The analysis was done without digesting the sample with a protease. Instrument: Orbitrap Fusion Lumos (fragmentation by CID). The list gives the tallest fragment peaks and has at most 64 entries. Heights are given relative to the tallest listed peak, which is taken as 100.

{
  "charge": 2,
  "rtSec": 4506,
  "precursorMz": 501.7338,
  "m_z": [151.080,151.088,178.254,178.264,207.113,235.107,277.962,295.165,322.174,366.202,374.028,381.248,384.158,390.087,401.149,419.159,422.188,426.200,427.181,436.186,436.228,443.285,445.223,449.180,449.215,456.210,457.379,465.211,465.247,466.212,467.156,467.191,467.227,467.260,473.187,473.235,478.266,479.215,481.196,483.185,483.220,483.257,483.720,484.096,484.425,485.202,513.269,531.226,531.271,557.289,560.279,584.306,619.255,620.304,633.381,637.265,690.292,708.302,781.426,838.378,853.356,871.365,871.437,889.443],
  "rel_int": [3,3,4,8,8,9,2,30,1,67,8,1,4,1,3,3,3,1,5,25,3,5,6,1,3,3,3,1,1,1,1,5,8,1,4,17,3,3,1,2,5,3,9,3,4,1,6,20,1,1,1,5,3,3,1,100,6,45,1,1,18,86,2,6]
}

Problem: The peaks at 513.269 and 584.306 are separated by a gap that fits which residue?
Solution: The gap amounts to 71.037; the matching residue is alanine (A) at residue mass 71.037.

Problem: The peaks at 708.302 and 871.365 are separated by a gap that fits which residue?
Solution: Observed difference: 163.063. Matching residue: tyrosine (Y). Residue mass: 163.063.

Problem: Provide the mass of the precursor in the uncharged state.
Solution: 1001.453 Da = 2 × (m/z − 1.00728).

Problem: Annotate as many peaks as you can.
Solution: 207.113 is int. AY-CO; 235.107 is int. AY; 295.165 is y2; 366.202 is y3; 401.149 is b4-H2O; 419.159 is b4; 426.200 is b5-CH4SO; 513.269 is y4; 584.306 is y5; 619.255 is b6-H2O; 637.265 is b6; 690.292 is b7-H2O; 708.302 is b7; 853.356 is b8-H2O; 871.365 is b8

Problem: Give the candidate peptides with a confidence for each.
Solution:
#1 EAAM[+15.9949]AFAYL	0.99